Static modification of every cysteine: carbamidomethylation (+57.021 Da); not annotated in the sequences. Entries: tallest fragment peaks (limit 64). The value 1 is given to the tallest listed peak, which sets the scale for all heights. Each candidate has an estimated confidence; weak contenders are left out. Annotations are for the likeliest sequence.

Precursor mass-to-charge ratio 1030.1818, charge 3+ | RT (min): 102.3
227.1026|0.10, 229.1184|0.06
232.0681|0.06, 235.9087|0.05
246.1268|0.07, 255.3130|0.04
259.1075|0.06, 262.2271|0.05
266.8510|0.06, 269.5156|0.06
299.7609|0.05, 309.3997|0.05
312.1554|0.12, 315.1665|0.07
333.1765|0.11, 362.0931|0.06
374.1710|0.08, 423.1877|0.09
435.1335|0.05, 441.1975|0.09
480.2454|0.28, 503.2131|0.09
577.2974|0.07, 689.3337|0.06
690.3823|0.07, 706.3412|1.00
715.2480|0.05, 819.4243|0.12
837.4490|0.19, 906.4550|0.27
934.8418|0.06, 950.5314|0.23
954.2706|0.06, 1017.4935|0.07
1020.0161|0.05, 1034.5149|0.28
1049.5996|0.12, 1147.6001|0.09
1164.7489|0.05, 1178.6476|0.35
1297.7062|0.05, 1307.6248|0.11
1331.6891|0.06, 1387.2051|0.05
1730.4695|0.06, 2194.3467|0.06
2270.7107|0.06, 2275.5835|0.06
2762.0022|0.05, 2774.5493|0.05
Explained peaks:
227.1026 → internal EP
229.1184 → internal EV
312.1554 → internal PVD
315.1665 → y3-H2O
333.1765 → y3
374.1710 → internal PEF
441.1975 → internal EPVD
480.2454 → y4
503.2131 → internal PEFE
577.2974 → b5
690.3823 → b6
706.3412 → y6
819.4243 → y7
837.4490 → b7
906.4550 → y8
950.5314 → b8
1017.4935 → y9-NH3
1034.5149 → y9
1049.5996 → b9
1147.6001 → y10
1178.6476 → b10
1307.6248 → y11
Rank 1: KGYEVLFLVEPVDEYCIQSLPEFEGK (0.99)
Chemical formula: C143H214N30O44S | Theoretical neutral mass: 3087.5151 Da | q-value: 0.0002 | Measured neutral mass: 3087.524 Da

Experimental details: Proteins were digested with trypsin. Note that the instrument was Q Exactive.